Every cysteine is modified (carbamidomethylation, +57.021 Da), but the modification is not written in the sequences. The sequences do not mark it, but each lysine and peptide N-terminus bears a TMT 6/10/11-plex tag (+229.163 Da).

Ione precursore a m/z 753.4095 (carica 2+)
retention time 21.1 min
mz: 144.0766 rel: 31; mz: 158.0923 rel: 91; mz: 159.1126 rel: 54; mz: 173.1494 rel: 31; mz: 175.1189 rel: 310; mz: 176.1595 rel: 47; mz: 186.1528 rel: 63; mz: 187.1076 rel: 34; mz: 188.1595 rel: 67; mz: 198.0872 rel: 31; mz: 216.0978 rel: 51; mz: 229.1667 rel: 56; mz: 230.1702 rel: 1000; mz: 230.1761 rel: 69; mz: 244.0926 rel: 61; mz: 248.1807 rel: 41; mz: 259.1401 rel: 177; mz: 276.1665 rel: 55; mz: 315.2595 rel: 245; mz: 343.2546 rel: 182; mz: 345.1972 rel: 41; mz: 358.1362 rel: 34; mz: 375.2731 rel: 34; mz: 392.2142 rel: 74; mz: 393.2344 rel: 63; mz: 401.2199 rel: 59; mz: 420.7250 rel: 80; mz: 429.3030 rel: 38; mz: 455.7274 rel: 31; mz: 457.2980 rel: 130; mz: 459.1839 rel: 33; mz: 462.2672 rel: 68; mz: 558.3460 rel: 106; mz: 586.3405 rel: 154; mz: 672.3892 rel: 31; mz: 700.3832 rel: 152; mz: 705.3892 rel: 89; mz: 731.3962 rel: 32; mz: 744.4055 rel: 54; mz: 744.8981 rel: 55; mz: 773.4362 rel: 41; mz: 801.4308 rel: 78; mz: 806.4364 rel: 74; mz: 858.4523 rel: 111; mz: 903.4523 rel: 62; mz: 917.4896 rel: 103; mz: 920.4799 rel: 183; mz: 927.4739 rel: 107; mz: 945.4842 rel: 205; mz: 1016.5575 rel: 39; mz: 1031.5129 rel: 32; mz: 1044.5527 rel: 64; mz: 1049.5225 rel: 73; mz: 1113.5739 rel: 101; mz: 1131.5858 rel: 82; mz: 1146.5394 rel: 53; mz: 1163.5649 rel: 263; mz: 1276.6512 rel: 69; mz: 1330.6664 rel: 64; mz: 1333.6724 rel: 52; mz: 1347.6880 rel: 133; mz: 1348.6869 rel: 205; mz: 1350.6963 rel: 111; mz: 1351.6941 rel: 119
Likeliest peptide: INENTGSVSVTR [99%]
PTMs: only the fixed ones | Formula: C59[13C]4H109N18[15N]O23 | Matched intensity: 76% | Protein match: Cadherin-13 (Cdh13, F1M7X3) | Residues: 220-231 | Stretches of unproven order: none
Fragment annotation:
mz: 144.0766 rel: 31 id: unknown; mz: 158.0923 rel: 91 id: y1-NH3; mz: 159.1126 rel: 54 id: int. SV-CO; mz: 173.1494 rel: 31 id: unknown; mz: 175.1189 rel: 310 id: y1; mz: 176.1595 rel: 47 id: unknown; mz: 186.1528 rel: 63 id: unknown; mz: 187.1076 rel: 34 id: int. SV; mz: 188.1595 rel: 67 id: unknown; mz: 198.0872 rel: 31 id: int. NT-H2O; mz: 216.0978 rel: 51 id: int. NT; mz: 229.1667 rel: 56 id: unknown; mz: 230.1702 rel: 1000 id: whole tag; mz: 230.1761 rel: 69 id: unknown; mz: 244.0926 rel: 61 id: int. NE; mz: 248.1807 rel: 41 id: unknown; mz: 259.1401 rel: 177 id: y2-NH3; mz: 276.1665 rel: 55 id: y2; mz: 315.2595 rel: 245 id: a1; mz: 343.2546 rel: 182 id: b1; mz: 345.1972 rel: 41 id: unknown; mz: 358.1362 rel: 34 id: int. NEN; mz: 375.2731 rel: 34 id: unknown; mz: 392.2142 rel: 74 id: unknown; mz: 393.2344 rel: 63 id: unknown; mz: 401.2199 rel: 59 id: unknown; mz: 420.7250 rel: 80 id: unknown; mz: 429.3030 rel: 38 id: a2; mz: 455.7274 rel: 31 id: unknown; mz: 457.2980 rel: 130 id: b2; mz: 459.1839 rel: 33 id: int. NENT; mz: 462.2672 rel: 68 id: y4; mz: 558.3460 rel: 106 id: a3; mz: 586.3405 rel: 154 id: b3; mz: 672.3892 rel: 31 id: a4; mz: 700.3832 rel: 152 id: b4; mz: 705.3892 rel: 89 id: y7; mz: 731.3962 rel: 32 id: unknown; mz: 744.4055 rel: 54 id: precursor-H2O^2+; mz: 744.8981 rel: 55 id: precursor-NH3^2+; mz: 773.4362 rel: 41 id: a5; mz: 801.4308 rel: 78 id: b5; mz: 806.4364 rel: 74 id: y8; mz: 858.4523 rel: 111 id: b6; mz: 903.4523 rel: 62 id: y9-NH3; mz: 917.4896 rel: 103 id: a7; mz: 920.4799 rel: 183 id: y9; mz: 927.4739 rel: 107 id: b7-H2O; mz: 945.4842 rel: 205 id: b7; mz: 1016.5575 rel: 39 id: a8; mz: 1031.5129 rel: 32 id: y10-H2O; mz: 1044.5527 rel: 64 id: b8; mz: 1049.5225 rel: 73 id: y10; mz: 1113.5739 rel: 101 id: b9-H2O; mz: 1131.5858 rel: 82 id: b9; mz: 1146.5394 rel: 53 id: y11-NH3; mz: 1163.5649 rel: 263 id: y11; mz: 1276.6512 rel: 69 id: unknown; mz: 1330.6664 rel: 64 id: unknown; mz: 1333.6724 rel: 52 id: unknown; mz: 1347.6880 rel: 133 id: unknown; mz: 1348.6869 rel: 205 id: unknown; mz: 1350.6963 rel: 111 id: unknown; mz: 1351.6941 rel: 119 id: unknown

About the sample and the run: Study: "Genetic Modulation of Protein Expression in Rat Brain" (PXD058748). Material from Rattus norvegicus was analysed. Conditions of this sample: material: whole brain. Proteolytic enzyme: trypsin. MS instrument: Orbitrap Fusion | fragmentation: HCD.